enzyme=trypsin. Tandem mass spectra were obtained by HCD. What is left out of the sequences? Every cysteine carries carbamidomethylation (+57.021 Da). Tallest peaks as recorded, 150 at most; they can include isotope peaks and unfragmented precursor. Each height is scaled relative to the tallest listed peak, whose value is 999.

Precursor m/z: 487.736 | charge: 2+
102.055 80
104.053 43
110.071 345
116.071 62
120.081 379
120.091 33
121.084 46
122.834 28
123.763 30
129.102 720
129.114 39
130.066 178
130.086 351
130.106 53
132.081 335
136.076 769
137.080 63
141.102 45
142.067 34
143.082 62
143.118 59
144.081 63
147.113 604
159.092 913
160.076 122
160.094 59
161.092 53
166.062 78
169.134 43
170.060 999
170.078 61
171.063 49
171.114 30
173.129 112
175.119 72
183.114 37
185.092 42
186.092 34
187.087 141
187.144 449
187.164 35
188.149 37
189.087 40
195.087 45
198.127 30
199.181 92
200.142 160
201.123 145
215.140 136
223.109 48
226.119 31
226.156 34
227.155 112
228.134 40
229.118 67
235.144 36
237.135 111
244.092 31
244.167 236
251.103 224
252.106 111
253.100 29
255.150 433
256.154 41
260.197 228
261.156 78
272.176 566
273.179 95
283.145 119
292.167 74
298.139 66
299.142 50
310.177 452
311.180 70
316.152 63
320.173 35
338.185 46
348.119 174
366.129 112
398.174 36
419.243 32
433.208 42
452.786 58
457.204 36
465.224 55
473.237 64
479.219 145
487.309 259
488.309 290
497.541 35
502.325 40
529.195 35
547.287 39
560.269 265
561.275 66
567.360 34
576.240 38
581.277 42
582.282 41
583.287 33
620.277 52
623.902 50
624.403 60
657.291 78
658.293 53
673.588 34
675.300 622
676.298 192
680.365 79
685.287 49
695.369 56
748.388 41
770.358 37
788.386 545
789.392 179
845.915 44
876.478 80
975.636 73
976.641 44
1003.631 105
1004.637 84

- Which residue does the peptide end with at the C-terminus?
  Lysine (K).

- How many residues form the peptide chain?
  Length: 7 residues.

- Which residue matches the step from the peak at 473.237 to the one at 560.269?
  Spacing 87.032 -> serine (S), residue mass 87.032.

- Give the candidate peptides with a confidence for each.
  WIDSYYK, 99%

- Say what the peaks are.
  159.092 immonium W, 136.076 immonium Y, 129.102 y1-H2O, 675.300 y5, 147.113 y1, 272.176 a2, 788.386 y6, 310.177 y2, 130.086 y1-NH3, 560.269 y4, 676.298 y5 13C, 789.392 y6 13C, 348.119 internal DSY-H2O, 479.219 p-NH3++, 366.129 internal DSY, 273.179 a2 13C, 657.291 y5-H2O, 292.167 y2-H2O, 311.180 y2 13C, 561.275 y4 13C, 298.139 internal IDS-H2O, 473.237 y3, 316.152 internal IDS, 137.080 immonium Y 13C, 160.094 immonium W 13C, 658.293 y5-H2O 13C, 529.195 internal DSYY